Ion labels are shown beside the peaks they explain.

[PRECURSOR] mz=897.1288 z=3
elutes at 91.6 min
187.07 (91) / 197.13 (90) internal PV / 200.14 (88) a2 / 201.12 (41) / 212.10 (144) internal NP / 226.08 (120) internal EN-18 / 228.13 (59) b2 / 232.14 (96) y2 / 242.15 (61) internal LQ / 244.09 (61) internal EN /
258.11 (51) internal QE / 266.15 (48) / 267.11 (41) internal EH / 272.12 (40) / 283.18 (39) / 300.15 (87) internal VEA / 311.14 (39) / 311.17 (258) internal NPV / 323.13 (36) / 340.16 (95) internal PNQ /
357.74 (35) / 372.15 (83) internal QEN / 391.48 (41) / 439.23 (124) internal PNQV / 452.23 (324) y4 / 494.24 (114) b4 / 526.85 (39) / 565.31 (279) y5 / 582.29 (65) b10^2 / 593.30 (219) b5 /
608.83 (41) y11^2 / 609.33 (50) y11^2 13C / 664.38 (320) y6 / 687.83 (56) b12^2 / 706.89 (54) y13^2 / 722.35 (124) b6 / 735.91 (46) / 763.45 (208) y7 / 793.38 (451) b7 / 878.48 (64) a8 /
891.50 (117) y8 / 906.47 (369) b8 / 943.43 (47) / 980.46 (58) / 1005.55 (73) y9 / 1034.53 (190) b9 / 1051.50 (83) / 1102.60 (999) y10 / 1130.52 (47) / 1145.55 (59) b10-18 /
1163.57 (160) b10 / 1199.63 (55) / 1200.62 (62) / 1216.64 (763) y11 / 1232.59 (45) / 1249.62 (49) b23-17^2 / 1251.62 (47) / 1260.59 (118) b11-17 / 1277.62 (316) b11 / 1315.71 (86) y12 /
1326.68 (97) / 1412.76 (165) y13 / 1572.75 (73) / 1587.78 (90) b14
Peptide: NLEHVEALQENPVNPNQVVIGYGR, 0.99
Elemental formula: C117H185N35O38 | Theoretical neutral mass: 2688.3620 Da | Bonds covered: 19 of 23 | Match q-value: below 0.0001 | Species: Dicentrarchus labrax

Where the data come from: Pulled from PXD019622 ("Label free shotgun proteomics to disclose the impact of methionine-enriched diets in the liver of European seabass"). The material is from Dicentrarchus labrax. The sample: material: liver; time: 85 days of feeding. Proteolysis: trypsin. The measurements were made on Q Exactive.